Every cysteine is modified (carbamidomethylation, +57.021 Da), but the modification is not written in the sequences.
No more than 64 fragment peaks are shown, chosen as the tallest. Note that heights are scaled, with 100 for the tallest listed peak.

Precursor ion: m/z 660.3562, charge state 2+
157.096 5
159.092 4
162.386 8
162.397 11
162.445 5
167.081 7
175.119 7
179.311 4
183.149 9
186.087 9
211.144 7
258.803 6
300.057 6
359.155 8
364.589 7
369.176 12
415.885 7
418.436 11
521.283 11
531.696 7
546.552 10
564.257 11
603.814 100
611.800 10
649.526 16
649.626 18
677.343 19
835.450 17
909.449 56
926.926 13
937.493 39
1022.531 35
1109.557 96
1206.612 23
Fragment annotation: 521.28 y5, 909.45 y9, 1022.53 y10 +L, 1109.56 y11 +S, 1206.61 y12 +P, 603.81 y12^2+, 211.14 b2 +IP, 183.15 a2
Possible peptides:
#1 IPSLSDSVSSSIK [90%]
Mods: none
Precursor mass error: -0.1 ppm
Matched intensity: 55%
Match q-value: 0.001
Measured neutral mass: 1318.698 Da

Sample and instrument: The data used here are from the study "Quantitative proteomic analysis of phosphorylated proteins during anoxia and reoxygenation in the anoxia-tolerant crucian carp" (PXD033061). Species of origin: Carassius carassius. Sample details: material: brain; extract: phosphopeptides (TiO2 enrichment). Enzyme: trypsin. The instrument used was Q Exactive.